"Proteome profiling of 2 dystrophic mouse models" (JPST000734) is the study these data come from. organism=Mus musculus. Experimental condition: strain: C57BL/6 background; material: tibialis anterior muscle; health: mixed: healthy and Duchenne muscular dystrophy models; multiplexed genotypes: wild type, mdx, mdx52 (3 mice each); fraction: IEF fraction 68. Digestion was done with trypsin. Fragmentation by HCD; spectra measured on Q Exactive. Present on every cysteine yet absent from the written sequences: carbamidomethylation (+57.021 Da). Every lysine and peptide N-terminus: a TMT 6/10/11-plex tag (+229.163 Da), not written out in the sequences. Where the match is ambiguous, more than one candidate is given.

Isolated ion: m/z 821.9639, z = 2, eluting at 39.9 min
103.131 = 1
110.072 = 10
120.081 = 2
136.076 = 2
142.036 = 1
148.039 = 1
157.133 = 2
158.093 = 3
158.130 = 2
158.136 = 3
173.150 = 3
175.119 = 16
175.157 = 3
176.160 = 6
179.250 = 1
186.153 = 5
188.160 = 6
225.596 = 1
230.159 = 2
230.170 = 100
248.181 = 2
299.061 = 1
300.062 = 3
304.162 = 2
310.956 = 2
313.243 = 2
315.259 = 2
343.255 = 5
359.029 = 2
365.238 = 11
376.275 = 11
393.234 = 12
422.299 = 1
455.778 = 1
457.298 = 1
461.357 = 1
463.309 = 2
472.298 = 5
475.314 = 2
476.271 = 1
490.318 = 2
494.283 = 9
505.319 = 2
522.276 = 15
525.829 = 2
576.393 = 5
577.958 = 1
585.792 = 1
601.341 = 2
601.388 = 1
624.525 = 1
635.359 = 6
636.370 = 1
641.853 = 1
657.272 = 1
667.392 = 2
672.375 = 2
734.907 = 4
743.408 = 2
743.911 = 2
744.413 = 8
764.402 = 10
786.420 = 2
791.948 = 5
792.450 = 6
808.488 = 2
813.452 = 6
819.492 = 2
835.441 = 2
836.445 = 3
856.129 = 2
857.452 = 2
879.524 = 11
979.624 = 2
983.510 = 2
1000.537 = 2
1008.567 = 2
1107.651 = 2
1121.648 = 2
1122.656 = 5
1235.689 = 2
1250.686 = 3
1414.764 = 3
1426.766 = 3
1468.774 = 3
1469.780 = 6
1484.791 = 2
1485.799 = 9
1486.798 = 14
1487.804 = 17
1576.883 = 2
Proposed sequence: YELEAFKER
ID confidence: 99%
Modified residues: only the fixed ones
Formula: C70[13C]8H121N15[15N]2O21
Organism: Mus musculus
Neutral mass: 1641.913 Da
Residues whose order the peaks leave open: F6-K7
Peak assignments: y1 175.12 | y2 304.16 | y4 808.49 | y5 879.52 | y6 1008.57 | y7 1121.65 | y8 1250.69 | b1 393.23 | b2 522.28 | b3 635.36 | b4 764.40 | b5 835.44 | b8 2+ 734.91 | y1-NH3 158.09 | a1 365.24 | a2 494.28 | precursor-NH3 2+ 813.45 | F immonium 120.08 | Y immonium 136.08 | cleaved tag 230.17